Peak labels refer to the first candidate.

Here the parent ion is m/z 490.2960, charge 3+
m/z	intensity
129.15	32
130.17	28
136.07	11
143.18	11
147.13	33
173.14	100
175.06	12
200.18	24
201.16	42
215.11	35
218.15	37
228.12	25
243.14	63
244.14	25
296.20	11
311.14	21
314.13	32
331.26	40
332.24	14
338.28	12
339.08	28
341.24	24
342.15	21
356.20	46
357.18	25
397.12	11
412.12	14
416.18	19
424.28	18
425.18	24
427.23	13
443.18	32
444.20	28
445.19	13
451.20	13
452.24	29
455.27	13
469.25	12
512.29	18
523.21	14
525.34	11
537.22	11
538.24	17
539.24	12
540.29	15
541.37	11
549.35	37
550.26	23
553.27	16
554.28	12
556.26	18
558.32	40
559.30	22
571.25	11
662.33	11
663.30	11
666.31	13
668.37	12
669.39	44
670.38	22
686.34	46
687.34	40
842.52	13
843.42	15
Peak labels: 147.13 (y1 +K) | 218.15 (y2 +A) | 331.26 (y3 +L) | 558.32 (y5 +NI) | 686.34 (y6 +Q) | 842.52 (y8 +GV) | 201.16 (b2 +TV) | 314.13 (b3 +L) | 443.18 (b4 +E) | 556.26 (b5 +L) | 662.33 (b13²⁺) | 129.15 (y1-H2O) | 427.23 (y4-NH3) | 540.29 (y5-H2O) | 668.37 (y6-H2O) | 669.39 (y6-NH3) | 296.20 (b3-H2O) | 425.18 (b4-H2O) | 538.24 (b5-H2O) | 666.31 (b7-H2O) | 173.14 (a2) | 670.38 (y6-NH3 M+1)
Hits:
- TVLELAGVQNILAK, 99%
Mods: none; Monoisotopic mass: 1467.8661 Da; Precursor error: +0.1 ppm; Bond coverage: 10 of 13; Protein match: Small ribosomal subunit protein uS5 (rpsE, Q110C3); Taxon: Trichodesmium erythraeum; Observed mass: 1467.866 Da; Residues the ladder does not order: T1-V2, G7-V8, N10-I11

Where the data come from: The sample derives from Trichodesmium erythraeum IMS101. Experimental condition: strain: IMS101. Proteins were cut into peptides with trypsin. MS/MS acquired on Orbitrap Fusion. Fragment m/z values are accurate only to about 0.5.